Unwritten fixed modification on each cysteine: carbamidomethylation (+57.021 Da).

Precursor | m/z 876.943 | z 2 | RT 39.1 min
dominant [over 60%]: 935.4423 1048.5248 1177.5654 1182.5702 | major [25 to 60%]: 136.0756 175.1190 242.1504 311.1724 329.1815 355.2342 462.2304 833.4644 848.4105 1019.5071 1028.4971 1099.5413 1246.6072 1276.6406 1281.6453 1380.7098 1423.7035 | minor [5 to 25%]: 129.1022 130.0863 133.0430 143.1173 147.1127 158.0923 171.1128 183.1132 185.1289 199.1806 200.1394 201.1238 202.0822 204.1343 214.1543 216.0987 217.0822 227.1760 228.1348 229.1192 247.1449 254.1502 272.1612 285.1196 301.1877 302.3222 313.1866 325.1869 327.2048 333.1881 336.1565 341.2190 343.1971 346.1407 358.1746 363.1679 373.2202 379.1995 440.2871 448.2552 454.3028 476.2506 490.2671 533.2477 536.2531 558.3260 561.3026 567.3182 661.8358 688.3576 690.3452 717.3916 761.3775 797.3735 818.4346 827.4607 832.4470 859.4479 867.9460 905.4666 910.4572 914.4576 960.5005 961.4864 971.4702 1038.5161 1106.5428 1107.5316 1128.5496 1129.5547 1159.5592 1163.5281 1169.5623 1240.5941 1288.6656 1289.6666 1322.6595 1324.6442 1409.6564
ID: LSQFVELSSAEVETGR at M+1
Conf.: high
Mods: none
Backbone bonds with an ion: 13 of 15
Order not fixed by the main ion series: L1-S2, T14-G15
Peak labels: 175.12: y1+, 333.19: y3+, 462.23: y4+, 561.30: y5+, 690.35: y6+, 761.38: y7+, 848.41: y8+, 935.44: y9+, 1048.52: y10+, 1177.57: y11+, 1276.64: y12+, 1423.70: y13+, 201.12: b2+, 329.18: b3+, 476.25: b4+, 158.09: y1-NH3+, 1159.56: y11-H2O+, 183.11: b2-H2O+, 311.17: b3-H2O+, 301.19: a3+, 448.26: a4+, 363.17: internal SQF

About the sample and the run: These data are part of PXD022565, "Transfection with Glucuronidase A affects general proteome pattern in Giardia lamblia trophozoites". The sample was taken from Giardia duodenalis assemblage B. Experimental condition: strain: WBC6; material: trophozoites; genotype: wild type (untransfected); medium: modified TYI-S-33. The digest was prepared with trypsin. The instrument was Q Exactive HF, and the fragmentation method was HCD.